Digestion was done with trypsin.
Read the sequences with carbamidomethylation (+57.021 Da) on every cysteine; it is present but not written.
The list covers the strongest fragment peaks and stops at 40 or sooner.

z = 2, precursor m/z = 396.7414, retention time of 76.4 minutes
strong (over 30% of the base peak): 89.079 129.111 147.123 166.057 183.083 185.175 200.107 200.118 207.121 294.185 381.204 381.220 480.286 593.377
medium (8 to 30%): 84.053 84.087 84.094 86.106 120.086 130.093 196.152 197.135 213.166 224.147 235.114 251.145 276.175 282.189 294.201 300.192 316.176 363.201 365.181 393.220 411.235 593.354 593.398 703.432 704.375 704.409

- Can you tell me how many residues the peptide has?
  Residue count: 7.

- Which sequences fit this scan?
  AQLVSFK (confidence 99%)

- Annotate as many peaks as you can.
  y2+: 294.185
y3+: 381.220
y4+: 480.286
y5+: 593.377
b2+: 200.107
y2-H2O+: 276.175
y6-H2O+: 703.432
y6-NH3+: 704.409

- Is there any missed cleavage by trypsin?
  No, none.

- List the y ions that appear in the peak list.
  y2, y3, y4 and y5.

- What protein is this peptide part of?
  Methyl-accepting chemotaxis protein (EGM89_02195, A0AB74KLL5, Helicobacter pylori), residues 49 to 55; the same sequence is also encoded elsewhere (other genes: 29).

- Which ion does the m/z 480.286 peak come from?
  The ion y4+ accounts for m/z 480.286: the last 4 residues (VSFK), charge 1+.